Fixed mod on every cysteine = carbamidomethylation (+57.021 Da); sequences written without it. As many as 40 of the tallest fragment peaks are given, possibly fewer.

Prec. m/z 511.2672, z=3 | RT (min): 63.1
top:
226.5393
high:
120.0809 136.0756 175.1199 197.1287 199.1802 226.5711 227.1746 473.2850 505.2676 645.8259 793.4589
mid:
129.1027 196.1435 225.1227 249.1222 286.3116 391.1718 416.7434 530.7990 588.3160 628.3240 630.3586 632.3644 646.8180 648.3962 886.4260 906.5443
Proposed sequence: QLDDDLSIFGRPR
Assignment confidence: 0.99
Molecular formula: C66H106N20O22
Monoisotopic mass: 1530.7791 Da
Cleavages seen: 7 of 12
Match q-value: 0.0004
Protein: HECT-type E3 ubiquitin transferase (FOMPIDRAFT_1045646, S8EIH5)
Protein positions: 2301-2313
Order taken from the database: Q1-L2, S7-I8, F9-P12
Fragment annotation:
- 120.08: immonium F
- 175.12: y1
- 225.12: b2-NH3
- 416.74: y7²⁺
- 473.29: y8²⁺
- 505.27: p-H2O³⁺
- 530.80: y9²⁺
- 588.32: y10²⁺
- 632.36: y5
- 645.83: y11²⁺

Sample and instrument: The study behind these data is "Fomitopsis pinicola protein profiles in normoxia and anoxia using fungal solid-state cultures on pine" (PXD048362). Taxon: Fomitopsis pinicola. Enzymatic digestion was performed using trypsin. Acquisition was done on Orbitrap Exploris 480.